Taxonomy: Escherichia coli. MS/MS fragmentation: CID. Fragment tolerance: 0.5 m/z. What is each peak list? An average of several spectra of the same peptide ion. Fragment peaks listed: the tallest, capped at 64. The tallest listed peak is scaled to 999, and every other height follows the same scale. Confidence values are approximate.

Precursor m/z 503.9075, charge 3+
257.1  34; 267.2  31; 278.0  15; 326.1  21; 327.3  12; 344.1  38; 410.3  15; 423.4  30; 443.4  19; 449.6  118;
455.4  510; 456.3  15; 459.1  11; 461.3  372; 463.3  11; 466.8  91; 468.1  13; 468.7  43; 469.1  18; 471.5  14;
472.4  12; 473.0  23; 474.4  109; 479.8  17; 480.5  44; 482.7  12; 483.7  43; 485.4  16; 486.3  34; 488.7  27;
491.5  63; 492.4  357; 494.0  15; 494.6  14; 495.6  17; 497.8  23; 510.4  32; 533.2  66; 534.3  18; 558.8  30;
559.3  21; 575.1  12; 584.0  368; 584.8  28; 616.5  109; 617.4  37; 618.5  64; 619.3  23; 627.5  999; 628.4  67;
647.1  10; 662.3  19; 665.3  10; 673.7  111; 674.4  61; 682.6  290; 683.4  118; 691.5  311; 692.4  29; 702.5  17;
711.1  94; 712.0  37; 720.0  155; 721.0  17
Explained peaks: [(674.4, "y5"), (423.4, "y7²⁺"), (466.8, "y8²⁺"), (510.4, "y9²⁺"), (584.0, "y10²⁺"), (627.5, "y11²⁺"), (691.5, "y12²⁺"), (461.3, "y12³⁺"), (720.0, "y13²⁺"), (257.1, "b3"), (344.1, "b4"), (711.1, "y13-H2O²⁺"), (474.4, "y13-H2O³⁺ or b5-NH3"), (673.7, "b13-H2O²⁺ or b13-NH3²⁺"), (682.6, "b13²⁺ or y12-H2O²⁺")]
Interpretation: AGQSFSSGNYQHVK - 0.99
Mods: none; Matched intensity: 57%; Cleavages seen: 8 of 13; Taxon: Escherichia coli; Stretches of unproven order: G8-N9, Y10-K14